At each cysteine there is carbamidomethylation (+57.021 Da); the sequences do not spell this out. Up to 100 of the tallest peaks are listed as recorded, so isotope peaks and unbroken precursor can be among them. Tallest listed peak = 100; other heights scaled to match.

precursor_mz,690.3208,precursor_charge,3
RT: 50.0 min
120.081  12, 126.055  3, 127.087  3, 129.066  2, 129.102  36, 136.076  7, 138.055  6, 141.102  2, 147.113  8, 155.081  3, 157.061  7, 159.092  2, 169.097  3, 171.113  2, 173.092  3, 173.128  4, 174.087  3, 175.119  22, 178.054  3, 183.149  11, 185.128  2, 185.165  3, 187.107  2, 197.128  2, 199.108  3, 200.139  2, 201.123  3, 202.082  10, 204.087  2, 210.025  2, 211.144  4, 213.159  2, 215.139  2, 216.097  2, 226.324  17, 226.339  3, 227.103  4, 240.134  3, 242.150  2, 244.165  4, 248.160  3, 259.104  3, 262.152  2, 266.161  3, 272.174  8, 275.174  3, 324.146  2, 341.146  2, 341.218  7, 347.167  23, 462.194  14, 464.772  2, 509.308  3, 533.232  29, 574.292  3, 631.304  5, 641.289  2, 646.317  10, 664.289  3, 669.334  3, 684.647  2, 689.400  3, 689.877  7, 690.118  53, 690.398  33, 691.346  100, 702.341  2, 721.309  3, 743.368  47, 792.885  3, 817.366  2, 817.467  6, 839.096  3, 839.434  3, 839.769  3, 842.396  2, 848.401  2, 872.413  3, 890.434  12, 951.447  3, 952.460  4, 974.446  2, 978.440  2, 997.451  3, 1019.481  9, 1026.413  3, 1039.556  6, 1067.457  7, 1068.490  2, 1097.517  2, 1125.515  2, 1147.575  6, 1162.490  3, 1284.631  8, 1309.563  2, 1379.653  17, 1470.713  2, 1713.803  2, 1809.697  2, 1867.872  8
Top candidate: SNGPENWHKEFPIAN(+0.98)GDR [high, 99%]
Modified residues: deamidation on N15 | Monoisotopic mass: 2067.9399 Da | Protein: Carbonic anhydrase 2 (Ca2, P27139) | Position in protein: 10-27 | Neutral mass: 2067.941 Da
Peak annotations:
175.119 → y(1)
347.167 → y(3)
174.087 → y(3) 2+
462.194 → y(4)
533.232 → y(5)
646.317 → y(6)
743.368 → y(7)
890.434 → y(8)
1019.481 → y(9)
1147.575 → y(10)
574.292 → y(10) 2+
1284.631 → y(11)
1470.713 → y(12)
792.885 → y(13) 2+
1713.803 → y(14)
1867.872 → y(16)
202.082 → b(2)
259.104 → b(3)
848.401 → y(14)-H2O 2+
1162.490 → b(10)-NH3
1309.563 → b(11)-NH3
684.647 → p-NH3 3+
127.087 → int GP-CO
155.081 → int GP
183.149 → int PI-CO
185.128 → int IA
199.108 → int PE-CO
211.144 → int PI
227.103 → int PE
266.161 → int HK
324.146 → int WH
341.146 → int PEN
120.081 → immonium F
159.092 → immonium W

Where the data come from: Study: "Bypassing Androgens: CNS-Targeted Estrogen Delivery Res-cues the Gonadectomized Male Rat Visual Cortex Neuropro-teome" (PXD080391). organism=Rattus norvegicus. Experimental condition: strain: Brown Norway; material: visual cortex; treatment: orchiectomy. Peptides were produced with trypsin as the protease. The peptides were measured on Orbitrap Exploris 480.